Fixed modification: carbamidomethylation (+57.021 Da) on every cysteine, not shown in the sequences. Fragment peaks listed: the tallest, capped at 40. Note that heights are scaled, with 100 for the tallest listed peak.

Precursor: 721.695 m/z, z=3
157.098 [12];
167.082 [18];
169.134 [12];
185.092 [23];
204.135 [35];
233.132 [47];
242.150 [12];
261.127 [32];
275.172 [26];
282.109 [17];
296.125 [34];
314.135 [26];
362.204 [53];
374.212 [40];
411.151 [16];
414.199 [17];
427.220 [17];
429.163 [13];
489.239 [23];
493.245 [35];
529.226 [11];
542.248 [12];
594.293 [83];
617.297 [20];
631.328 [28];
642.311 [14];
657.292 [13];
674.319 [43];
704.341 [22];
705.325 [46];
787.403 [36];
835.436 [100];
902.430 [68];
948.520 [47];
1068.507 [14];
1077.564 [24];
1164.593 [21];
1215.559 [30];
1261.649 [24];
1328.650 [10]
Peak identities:
y2	204.135
y3	275.172
y4	362.204
y5	493.245
y6	594.293
y8	835.436
y9	948.520
y10	1077.564
y11	1164.593
y12	1261.649
y12²⁺	631.328
b2	261.127
b3	374.212
b4	489.239
b5	617.297
b6	674.319
b7	787.403
b8	902.430
b11	1215.559
b12	1328.650
y7-H2O	704.341
y7-NH3	705.325
b6-NH3	657.292
b10-H2O	1068.507
a2	233.132
int. PS-CO	157.098
int. PS-H2O	167.082
int. PS	185.092
int. LQ	242.150
int. PSE-H2O	296.125
int. PSE	314.135
int. LDQG	414.199
int. PSEL	427.220
int. DPSE	429.163
Suggested sequence: M[Oxidation]ILDQGIDPSELLQTMSAGK
Assignment confidence: 99%
Elemental formula: C91H155N23O33S2
Intensity explained: 93%
Protein match: DNA-binding protein (GPY51_17440, A0A6L9JMI1)
Location: 63-82
Species: Photorhabdus laumondii
Precursor neutral mass: 2162.063 Da

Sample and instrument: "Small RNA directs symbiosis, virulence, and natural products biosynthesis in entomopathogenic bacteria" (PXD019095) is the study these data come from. Species of origin: Photorhabdus laumondii. Proteolysis was carried out with trypsin. Note that the instrument was Q Exactive.